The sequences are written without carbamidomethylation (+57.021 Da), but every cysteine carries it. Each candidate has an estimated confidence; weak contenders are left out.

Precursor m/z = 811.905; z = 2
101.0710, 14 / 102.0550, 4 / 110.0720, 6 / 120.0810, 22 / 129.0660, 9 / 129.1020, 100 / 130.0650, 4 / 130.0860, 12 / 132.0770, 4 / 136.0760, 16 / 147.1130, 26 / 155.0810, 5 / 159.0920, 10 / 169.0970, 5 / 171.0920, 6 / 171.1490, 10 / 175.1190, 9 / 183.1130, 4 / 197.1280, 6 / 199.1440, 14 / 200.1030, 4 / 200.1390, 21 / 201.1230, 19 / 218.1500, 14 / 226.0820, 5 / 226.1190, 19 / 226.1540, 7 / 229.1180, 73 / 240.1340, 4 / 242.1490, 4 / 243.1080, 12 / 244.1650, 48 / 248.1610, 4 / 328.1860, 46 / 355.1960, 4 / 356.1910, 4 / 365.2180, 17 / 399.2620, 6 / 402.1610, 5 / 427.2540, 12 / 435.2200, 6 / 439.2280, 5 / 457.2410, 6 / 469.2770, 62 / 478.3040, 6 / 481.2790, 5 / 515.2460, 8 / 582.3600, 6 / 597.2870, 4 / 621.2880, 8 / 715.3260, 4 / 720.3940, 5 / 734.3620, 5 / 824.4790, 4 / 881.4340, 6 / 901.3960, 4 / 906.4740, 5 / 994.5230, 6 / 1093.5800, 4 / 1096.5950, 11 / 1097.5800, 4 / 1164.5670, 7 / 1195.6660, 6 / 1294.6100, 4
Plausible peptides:
1. SENQAVLFLGESGSGK (0.90)
Mods: none
Explained intensity: 26%
Backbone bonds with an ion: 7 of 15
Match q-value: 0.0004
Protein: chitin synthase (chs-5, Q7RVP6)
Residues: 95-110
Organism: Neurospora crassa
Precursor neutral mass: 1621.795 Da
Fragment annotation: 147.1130: y1 | 435.2200: y5 | 621.2880: y7 | 734.3620: y8 | 881.4340: y9 | 994.5230: y10 | 1093.5800: y11 | 129.1020: y1-H2O | 130.0860: y1-NH3 | 101.0710: imm Q | 102.0550: imm E | 120.0810: imm F

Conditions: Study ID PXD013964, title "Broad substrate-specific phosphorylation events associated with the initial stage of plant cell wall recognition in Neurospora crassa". The sample derives from Neurospora crassa. Recorded for this sample: strain: FGSC 2489; genotype: wild type; medium: Vogel's salts, pre-grown on 2% sucrose; treatment: glucomannodextrins; dose: 2 mM; time: 2 minute. The digest was prepared with trypsin. The instrument was Q Exactive.